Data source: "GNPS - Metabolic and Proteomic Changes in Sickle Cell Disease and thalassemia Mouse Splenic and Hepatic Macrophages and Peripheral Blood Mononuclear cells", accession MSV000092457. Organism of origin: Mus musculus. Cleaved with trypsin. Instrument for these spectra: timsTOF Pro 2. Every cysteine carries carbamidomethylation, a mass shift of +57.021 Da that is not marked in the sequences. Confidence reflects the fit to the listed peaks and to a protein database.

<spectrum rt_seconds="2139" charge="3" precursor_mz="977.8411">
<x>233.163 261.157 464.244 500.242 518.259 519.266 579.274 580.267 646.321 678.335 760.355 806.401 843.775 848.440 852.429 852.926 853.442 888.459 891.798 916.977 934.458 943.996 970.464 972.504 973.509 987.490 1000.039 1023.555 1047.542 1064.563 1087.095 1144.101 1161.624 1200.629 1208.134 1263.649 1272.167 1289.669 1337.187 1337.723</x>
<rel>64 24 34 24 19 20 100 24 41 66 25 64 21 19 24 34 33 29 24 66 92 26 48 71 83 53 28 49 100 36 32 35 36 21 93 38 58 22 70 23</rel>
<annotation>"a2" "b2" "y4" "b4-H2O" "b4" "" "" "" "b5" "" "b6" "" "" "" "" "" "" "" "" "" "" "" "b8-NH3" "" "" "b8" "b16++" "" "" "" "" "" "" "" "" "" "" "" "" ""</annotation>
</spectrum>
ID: FLEQQNQVLQTKWELLQQVNTSTR
Match probability: 75%
Close rivals: FLEQQNQVLQTKWELLQQMNVGTR (15%)
Observed mass: 2930.501 Da